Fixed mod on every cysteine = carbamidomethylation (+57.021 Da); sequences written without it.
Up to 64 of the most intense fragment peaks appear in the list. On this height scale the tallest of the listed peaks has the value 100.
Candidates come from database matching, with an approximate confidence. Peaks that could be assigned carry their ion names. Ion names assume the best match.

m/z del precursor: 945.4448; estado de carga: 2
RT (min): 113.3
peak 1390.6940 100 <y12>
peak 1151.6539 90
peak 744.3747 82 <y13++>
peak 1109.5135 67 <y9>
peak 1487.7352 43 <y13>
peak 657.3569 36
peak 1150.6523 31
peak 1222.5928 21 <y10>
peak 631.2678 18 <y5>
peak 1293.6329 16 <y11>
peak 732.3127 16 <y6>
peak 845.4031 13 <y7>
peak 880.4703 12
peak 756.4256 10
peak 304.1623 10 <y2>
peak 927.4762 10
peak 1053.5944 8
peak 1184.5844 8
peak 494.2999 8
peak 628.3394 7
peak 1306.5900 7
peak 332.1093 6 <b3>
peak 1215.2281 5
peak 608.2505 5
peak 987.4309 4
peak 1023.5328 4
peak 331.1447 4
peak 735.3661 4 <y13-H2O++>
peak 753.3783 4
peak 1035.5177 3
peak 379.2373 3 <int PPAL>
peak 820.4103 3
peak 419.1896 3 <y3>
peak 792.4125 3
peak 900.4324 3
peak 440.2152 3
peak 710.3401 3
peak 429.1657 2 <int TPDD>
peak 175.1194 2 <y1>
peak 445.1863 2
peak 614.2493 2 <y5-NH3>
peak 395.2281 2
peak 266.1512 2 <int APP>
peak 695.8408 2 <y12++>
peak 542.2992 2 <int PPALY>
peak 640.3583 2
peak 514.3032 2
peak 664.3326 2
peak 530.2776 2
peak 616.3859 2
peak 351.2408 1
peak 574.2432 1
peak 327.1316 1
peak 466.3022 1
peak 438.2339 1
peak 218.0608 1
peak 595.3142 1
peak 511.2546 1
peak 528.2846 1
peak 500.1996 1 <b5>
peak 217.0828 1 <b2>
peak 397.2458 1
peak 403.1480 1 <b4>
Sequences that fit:
1. TDDAPPALYTLTPDDER (99%)
Mass error: +3.2 ppm | Backbone bonds with an ion: 13 of 16 | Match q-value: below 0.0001 | Residues the ladder does not order: T1-D2, Y9-T10, P13-D14

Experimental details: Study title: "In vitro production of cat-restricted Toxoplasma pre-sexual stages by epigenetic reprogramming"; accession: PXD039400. The study covers Homo sapiens and Toxoplasma gondii RH. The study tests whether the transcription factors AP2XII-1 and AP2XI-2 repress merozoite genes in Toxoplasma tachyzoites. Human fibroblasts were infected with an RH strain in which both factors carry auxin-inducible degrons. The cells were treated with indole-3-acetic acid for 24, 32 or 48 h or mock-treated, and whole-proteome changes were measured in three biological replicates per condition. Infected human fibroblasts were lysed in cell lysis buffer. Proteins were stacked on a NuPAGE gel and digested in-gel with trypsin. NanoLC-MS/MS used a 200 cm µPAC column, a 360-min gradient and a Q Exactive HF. Peptides were produced with trypsin as the protease. MS used: Q Exactive HF.